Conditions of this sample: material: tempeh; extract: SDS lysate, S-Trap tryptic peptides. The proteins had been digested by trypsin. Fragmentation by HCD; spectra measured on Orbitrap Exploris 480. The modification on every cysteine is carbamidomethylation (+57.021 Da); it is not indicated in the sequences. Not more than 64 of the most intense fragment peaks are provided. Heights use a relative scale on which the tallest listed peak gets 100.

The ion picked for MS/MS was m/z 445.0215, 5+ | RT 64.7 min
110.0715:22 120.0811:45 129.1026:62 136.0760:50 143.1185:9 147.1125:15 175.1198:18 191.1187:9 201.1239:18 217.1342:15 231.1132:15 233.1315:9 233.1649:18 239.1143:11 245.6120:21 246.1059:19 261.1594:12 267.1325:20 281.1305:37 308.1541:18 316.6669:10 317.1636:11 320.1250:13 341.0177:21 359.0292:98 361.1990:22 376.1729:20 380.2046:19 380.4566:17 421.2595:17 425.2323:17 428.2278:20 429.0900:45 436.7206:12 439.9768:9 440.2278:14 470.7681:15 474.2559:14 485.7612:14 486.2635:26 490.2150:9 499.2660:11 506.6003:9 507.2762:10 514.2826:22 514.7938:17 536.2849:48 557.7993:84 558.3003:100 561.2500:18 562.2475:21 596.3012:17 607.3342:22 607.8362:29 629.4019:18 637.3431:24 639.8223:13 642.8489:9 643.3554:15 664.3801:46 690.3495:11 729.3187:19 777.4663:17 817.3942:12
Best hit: RVGDADDITSSLAHAHVDWR (confidence 90%)
Molecular formula: C94H145N31O32 | Precursor error: +1.8 ppm | Share of listed intensity explained: 13% | Observed mass: 2220.071 Da
Peak annotations: immonium H = 110.0715; b2-NH3++ = 120.0811; y1 = 175.1198; y2 = 361.1990; b4 = 428.2278; b5 = 499.2660; y10++ = 596.3012; y11++ = 639.8223; y12++ = 690.3495; b7 = 729.3187
Probably co-isolated: THHNAVSSYIKDVFR (4+), giving b2 = 239.1143; b3 = 376.1729; y3 = 421.2595; b4 = 490.2150; y4 = 536.2849; y5 = 664.3801; y6 = 777.4663